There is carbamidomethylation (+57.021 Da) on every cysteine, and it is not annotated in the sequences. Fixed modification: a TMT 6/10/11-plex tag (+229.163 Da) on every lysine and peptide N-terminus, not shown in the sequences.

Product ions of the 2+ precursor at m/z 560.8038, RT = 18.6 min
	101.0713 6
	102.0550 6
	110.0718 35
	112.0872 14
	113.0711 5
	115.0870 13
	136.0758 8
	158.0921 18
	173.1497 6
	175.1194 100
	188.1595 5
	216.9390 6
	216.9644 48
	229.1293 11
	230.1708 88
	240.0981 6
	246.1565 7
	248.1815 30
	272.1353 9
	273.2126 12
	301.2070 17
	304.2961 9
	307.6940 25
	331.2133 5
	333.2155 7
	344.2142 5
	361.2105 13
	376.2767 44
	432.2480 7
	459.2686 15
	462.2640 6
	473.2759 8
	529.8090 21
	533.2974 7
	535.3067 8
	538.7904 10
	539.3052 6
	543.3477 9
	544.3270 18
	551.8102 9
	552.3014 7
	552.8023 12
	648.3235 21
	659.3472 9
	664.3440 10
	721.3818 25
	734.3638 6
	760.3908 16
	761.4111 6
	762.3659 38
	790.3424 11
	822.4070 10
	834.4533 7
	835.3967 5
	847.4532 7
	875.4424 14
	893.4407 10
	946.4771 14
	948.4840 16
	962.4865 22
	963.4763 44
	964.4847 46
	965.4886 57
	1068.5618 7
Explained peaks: 102.0550 (imm(E)) | 112.0872 (imm(R-17)) | 158.0921 (y(1)-17) | 175.1194 (y(1)) | 229.1293 (y(2)-17) | 230.1708 (cleaved tag) | 246.1565 (y(2)) | 333.2155 (a(1)) | 361.2105 (b(1)) | 462.2640 (b(2)) | 473.2759 (y(4)) | 648.3235 (b(4)) | 659.3472 (y(6)) | 760.3908 (y(7)) | 762.3659 (b(5)) | 847.4532 (a(6)) | 875.4424 (b(6)) | 946.4771 (b(7))
Potential peptides: {"MTGENIAR": "99%"}
Mass error: +1.9 ppm; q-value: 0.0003; Measured neutral mass: 1119.593 Da; Order taken from the database: G3-E4

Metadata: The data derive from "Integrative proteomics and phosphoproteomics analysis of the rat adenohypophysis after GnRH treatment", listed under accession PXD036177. The origin of the sample is Rattus norvegicus. Sample conditions: material: adenohypophysis; multiplexed conditions: negative control and GnRH (gonadorelin) treated. Protein digestion was performed with trypsin. Spectra were recorded on Q Exactive HF using HCD fragmentation.